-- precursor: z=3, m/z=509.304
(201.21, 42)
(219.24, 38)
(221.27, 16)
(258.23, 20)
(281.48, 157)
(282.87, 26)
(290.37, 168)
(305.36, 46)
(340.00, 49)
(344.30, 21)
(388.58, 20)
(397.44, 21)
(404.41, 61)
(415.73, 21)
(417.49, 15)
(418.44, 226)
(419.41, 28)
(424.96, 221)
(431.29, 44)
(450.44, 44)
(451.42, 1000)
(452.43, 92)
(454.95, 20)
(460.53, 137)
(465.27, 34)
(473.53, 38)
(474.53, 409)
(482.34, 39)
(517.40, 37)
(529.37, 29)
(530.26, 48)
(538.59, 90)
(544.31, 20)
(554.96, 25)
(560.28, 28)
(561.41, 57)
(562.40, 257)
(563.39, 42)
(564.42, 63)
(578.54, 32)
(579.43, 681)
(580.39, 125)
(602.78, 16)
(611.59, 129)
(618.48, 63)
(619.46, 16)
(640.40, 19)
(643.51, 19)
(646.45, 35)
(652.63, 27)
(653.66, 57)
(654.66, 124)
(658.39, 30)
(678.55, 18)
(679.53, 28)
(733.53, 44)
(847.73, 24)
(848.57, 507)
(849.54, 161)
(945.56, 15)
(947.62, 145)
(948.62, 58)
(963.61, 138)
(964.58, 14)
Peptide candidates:
  [iTRAQ8plex]-LSLDDVQK[iTRAQ8plex]	confident
Mods: an iTRAQ 8-plex tag on the N-terminus and an iTRAQ 8-plex tag on K8
Calculated mass: 1524.8973 Da
Intensity explained: 72%
Bond coverage: 6 of 7
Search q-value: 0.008
Protein: Nipped-B protein (Nipbl, A0A0G2K0J4)
Residues: 1002-1009
Observed mass: 1524.890 Da
Order not fixed by the main ion series: S2-L3
Identified fragments: 290.37 is y(2) 2+ | 397.44 is y(4) 2+ | 418.44 is b(1) | 419.41 is b(1) iso1 | 424.96 is b(5) 2+ | 451.42 is y(1) | 452.43 is y(1) iso1 | 454.95 is y(5) 2+ | 474.53 is b(6) 2+ | 529.37 is b(7)-H2O 2+ | 538.59 is b(7) 2+ | 554.96 is y(7) 2+ | 561.41 is y(2)-H2O | 562.40 is y(2)-NH3 | 563.39 is y(2)-NH3 iso1 | 579.43 is y(2) | 580.39 is y(2) iso1 | 618.48 is b(3) | 619.46 is b(3) iso1 | 678.55 is y(3) | 733.53 is b(4) | 848.57 is b(5) | 849.54 is b(5) iso1 | 947.62 is b(6) | 948.62 is b(6) iso1

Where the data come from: organism=Rattus rattus. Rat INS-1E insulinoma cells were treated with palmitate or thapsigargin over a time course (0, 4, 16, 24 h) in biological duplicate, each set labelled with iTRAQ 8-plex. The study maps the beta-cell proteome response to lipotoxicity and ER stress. The sample: material: INS-1E insulinoma cells; strain: INS-1E. Digested with trypsin. MS instrument: LTQ Orbitrap Velos | fragmentation: CID. Fragment tolerance: 0.5 m/z.